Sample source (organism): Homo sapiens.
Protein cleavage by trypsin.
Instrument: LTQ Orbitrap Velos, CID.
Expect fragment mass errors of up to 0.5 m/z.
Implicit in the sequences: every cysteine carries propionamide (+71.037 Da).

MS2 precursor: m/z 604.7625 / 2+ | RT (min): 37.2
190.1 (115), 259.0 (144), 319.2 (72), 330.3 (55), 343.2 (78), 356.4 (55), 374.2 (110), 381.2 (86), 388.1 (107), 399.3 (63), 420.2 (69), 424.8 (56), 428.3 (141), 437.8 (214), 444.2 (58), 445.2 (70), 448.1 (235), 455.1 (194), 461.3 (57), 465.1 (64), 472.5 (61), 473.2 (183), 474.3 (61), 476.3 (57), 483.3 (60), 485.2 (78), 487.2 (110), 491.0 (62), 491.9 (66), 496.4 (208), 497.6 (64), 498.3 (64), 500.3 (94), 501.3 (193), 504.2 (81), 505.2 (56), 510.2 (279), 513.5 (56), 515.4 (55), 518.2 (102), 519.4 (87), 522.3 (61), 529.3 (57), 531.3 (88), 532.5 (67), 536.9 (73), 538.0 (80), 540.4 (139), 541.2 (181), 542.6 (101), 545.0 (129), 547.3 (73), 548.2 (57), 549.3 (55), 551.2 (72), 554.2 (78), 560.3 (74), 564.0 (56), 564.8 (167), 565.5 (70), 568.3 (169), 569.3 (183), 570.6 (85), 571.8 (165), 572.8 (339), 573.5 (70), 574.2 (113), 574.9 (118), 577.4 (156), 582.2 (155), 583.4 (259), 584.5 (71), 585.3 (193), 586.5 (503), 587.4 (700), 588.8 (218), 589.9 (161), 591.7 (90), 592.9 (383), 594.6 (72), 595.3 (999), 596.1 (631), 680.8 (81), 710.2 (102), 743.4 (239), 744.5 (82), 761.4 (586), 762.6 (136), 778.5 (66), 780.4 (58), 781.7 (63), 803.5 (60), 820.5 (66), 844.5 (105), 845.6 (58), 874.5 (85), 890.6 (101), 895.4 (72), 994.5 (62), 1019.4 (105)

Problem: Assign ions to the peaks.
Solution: 388.1 = y3+ +QLK; 761.4 = y6+ +PEM(ox); 381.2 = y6++; 890.6 = y7+ +E; 1019.4 = y8+ +E; 510.2 = y8++; 190.1 = b1+ +(ac)-M(ox); 319.2 = b2+ +E; 448.1 = b3+ +E; 518.2 = y4-NH3+; 743.4 = y6-H2O+; 420.2 = a3+; 595.3 = p-H2O++; 744.5 = y6-H2O+ iso1; 762.6 = y6+ iso1

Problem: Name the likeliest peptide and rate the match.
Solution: (ac)-M(ox)EEPEM(ox)QLK 0.95